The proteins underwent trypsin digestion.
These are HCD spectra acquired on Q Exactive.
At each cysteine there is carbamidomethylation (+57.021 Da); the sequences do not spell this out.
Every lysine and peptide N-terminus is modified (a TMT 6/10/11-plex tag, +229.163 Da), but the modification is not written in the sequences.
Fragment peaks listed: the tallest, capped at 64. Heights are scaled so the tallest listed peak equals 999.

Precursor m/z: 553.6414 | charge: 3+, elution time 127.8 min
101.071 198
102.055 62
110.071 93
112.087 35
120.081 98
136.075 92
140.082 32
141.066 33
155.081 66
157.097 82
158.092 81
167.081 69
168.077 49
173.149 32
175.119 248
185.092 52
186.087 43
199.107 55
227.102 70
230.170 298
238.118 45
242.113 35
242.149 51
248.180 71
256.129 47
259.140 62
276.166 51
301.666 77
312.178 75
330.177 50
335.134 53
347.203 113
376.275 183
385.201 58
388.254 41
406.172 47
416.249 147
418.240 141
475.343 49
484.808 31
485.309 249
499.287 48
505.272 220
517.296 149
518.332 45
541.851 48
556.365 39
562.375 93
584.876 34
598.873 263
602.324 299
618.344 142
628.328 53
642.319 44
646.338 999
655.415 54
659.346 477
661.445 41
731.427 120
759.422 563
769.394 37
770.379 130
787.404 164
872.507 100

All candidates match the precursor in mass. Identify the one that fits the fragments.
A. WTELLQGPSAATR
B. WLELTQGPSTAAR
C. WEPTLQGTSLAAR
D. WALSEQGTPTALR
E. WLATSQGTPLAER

Candidate A, WTELLQGPSAATR.

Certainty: 99%
Peak identities: 646.338 -> b3, 759.422 -> b4, 659.346 -> y7, 602.324 -> y6, 230.170 -> whole tag, 175.119 -> y1, 505.272 -> y5, 101.071 -> imm Q, 787.404 -> y8, 517.296 -> b2, 416.249 -> b1, 618.344 -> a3, 418.240 -> y4, 770.379 -> y8-NH3, 731.427 -> a4, 347.203 -> y3, 872.507 -> b5, 157.097 -> internal PS-CO, 158.092 -> y1-NH3, 301.666 -> y6++, 167.081 -> internal PS-H2O, 155.081 -> internal GP, 259.140 -> y2-NH3, 102.055 -> imm E, 385.201 -> y8-H2O++, 628.328 -> b3-H2O, 185.092 -> internal PS, 242.149 -> internal LQ, 276.166 -> y2, 330.177 -> y7++, 499.287 -> b2-H2O, 256.129 -> internal PSA, 238.118 -> internal PSA-H2O, 642.319 -> y7-NH3, 186.087 -> internal QG, 388.254 -> a1, 769.394 -> y8-H2O, 112.087 -> imm R-NH3, 242.113 -> internal GPS